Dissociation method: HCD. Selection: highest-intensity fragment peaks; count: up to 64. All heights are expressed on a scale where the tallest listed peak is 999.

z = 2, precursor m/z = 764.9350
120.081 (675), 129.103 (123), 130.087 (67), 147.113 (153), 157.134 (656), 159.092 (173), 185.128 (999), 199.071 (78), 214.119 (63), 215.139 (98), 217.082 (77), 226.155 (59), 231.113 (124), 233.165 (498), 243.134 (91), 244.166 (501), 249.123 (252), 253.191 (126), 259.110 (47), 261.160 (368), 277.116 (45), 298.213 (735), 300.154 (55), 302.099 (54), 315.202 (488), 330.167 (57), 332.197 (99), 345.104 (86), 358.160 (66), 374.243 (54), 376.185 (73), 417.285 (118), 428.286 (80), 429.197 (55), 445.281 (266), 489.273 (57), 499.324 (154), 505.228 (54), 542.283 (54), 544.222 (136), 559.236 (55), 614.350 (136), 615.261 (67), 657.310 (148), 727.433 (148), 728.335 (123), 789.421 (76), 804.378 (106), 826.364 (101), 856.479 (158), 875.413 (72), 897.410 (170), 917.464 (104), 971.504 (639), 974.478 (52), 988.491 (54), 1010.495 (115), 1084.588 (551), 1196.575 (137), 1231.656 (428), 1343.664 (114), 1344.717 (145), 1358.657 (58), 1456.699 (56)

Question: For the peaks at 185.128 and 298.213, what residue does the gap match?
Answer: The difference is 113.085, which corresponds to leucine or isoleucine (L/I), residue mass 113.084.

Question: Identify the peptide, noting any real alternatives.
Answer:
1) AIIFIDELDAIAPK	secure, 99%

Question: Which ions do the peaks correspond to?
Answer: {"y_1": 147.113, "y_2": 244.166, "y_3": 315.202, "y_4": 428.286, "y_5": 499.324, "y_6": 614.350, "y_7": 727.433, "y_8": 856.479, "y_9": 971.504, "y_10": 1084.588, "y_11": 1231.656, "b_2": 185.128, "b_3": 298.213, "b_4": 445.281, "y_1-H2O": 129.103, "y_1-NH3": 130.087, "y_2-H2O": 226.155, "a_2": 157.134, "a_4": 417.285, "internal-EL-CO": 215.139, "internal-IF-CO": 233.165, "internal-EL": 243.134, "internal-IF": 261.160, "internal-LDA": 300.154, "internal-IDE": 358.160, "internal-IIF": 374.243, "internal-FID": 376.185, "internal-ELDA": 429.197, "internal-IFID": 489.273, "internal-FIDE": 505.228, "F immonium": 120.081}

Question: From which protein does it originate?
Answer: Transitional endoplasmic reticulum ATPase (VCP, P55072), residues 299 to 312.

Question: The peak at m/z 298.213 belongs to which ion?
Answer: m/z 298.213 represents b_3, namely the first 3 residues (AII), charge 1+.

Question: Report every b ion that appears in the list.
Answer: b2, b3 and b4.